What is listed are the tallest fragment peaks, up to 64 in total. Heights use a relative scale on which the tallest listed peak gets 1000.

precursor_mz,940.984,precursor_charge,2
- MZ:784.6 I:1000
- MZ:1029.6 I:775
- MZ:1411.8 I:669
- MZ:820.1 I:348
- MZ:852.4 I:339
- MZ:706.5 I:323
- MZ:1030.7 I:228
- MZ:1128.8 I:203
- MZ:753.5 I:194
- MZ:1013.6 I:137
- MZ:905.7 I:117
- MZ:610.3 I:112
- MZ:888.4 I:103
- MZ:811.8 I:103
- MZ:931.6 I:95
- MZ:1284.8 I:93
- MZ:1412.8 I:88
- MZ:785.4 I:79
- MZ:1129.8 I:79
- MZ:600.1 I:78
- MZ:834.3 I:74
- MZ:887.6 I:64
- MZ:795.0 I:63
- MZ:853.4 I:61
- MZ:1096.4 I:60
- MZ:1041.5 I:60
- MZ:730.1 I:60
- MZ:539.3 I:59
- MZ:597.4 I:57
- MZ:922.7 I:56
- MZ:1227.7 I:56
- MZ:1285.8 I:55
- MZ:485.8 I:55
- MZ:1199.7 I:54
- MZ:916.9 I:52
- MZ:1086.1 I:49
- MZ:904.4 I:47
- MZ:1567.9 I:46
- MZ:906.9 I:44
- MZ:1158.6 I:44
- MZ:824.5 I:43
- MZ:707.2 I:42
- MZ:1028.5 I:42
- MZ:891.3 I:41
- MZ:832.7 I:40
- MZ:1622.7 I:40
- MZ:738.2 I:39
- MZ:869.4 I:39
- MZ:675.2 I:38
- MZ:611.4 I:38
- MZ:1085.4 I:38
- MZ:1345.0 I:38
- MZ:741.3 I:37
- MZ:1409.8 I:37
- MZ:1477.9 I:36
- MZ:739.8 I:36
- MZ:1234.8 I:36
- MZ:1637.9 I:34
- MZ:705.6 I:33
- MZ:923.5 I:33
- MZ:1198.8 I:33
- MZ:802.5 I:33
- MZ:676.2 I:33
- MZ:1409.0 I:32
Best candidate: IEAPGEGVVPEQSAIDAAK, confident, 99%
Chemical formula: C81H133N21O30 | Theoretical neutral mass: 1879.9527 Da | Backbone bonds with an ion: 7 of 18 | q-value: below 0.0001
Fragment annotation:
  1029.6 y10
  1128.8 y11
  1227.7 y12
  1284.8 y13
  1567.9 y16
  784.6 y16(2+)
  820.1 y17(2+)
  597.4 b6
  753.5 b8
  852.4 b9
  1477.9 b15
  931.6 b10-H2O
  824.5 a9
  853.4 b9+i
  1030.7 y10+i
  1129.8 y11+i
  1285.8 y13+i

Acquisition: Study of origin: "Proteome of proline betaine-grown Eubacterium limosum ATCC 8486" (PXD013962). The sample was obtained from Eubacterium limosum. Recorded for this sample: strain: ATCC 8486; material: cells; medium: defined medium with 50 mM proline betaine; treatment: growth substrate proline betaine. Digestion was done with trypsin. Instrument | Orbitrap Fusion. MS2 resolution: low (0.5 m/z tolerance).